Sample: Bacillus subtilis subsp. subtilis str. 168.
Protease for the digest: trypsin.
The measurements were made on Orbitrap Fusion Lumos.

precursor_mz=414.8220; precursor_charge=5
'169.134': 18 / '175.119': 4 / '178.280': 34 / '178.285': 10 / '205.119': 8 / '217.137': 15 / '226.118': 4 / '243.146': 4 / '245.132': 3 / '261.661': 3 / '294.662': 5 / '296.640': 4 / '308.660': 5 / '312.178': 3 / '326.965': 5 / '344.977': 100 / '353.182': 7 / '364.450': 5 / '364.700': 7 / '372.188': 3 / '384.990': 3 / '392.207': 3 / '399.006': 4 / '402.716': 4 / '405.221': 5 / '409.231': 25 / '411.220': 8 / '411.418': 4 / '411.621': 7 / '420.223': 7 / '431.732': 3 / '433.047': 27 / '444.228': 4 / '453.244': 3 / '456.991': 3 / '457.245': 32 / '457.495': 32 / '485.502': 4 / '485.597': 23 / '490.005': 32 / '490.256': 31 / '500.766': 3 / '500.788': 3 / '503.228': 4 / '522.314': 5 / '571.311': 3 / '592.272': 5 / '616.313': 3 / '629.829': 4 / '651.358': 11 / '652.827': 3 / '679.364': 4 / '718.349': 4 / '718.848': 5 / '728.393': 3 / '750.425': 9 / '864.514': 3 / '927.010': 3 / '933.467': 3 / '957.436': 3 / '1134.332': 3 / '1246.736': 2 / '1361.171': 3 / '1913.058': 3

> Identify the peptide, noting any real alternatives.
LMNKEPVEEHIVELPHR
Assignment confidence: very high, 99%

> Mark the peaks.
* 175.12 = y1
* 205.12 = y3++
* 217.14 = a2
* 245.13 = b2
* 261.66 = y4++
* 308.66 = b5++
* 312.18 = y2
* 372.19 = int NKE
* 392.21 = y3-NH3
* 409.23 = y3
* 411.22 = precursor-H2O^5
* 411.42 = precursor-NH3^5
* 411.62 = precursor-NH3^5 iso1
* 420.22 = y10+++
* 453.24 = y11+++
* 485.60 = y12+++
* 500.79 = y8++
* 503.23 = int MNKE
* 522.31 = y4
* 571.31 = y14+++
* 592.27 = int PVEEH
* 616.31 = b5
* 629.83 = y10++
* 651.36 = y5
* 679.36 = y11++
* 750.43 = y6

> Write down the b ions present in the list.
b2 and b5.